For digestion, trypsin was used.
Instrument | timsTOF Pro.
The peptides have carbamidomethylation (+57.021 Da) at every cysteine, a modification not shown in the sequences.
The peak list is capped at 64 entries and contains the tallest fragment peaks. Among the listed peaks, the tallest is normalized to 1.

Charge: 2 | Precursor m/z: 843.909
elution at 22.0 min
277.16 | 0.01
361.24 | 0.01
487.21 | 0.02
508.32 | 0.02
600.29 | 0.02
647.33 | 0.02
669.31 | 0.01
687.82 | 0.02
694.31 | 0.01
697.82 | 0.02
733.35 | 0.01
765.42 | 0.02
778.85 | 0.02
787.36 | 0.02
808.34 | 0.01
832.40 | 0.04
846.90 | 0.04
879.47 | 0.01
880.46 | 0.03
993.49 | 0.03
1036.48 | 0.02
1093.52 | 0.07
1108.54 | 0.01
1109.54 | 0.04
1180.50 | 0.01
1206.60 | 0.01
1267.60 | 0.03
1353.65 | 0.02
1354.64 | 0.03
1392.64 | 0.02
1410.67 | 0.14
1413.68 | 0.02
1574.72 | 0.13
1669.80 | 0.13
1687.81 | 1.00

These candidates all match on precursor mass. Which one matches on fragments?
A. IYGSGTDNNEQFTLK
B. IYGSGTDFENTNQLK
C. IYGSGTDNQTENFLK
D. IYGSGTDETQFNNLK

(A)

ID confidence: secure, 99%
Annotated peaks:
y3	361.24
y4	508.32
y6	765.42
y7	879.47
y8	993.49
y9	1108.54
y12	1353.65
y13	1410.67
y14++	787.36
b2	277.16
b7	694.31
b8	808.34
y13-H2O	1392.64
y14-NH3++	778.85
y12 iso1	1354.64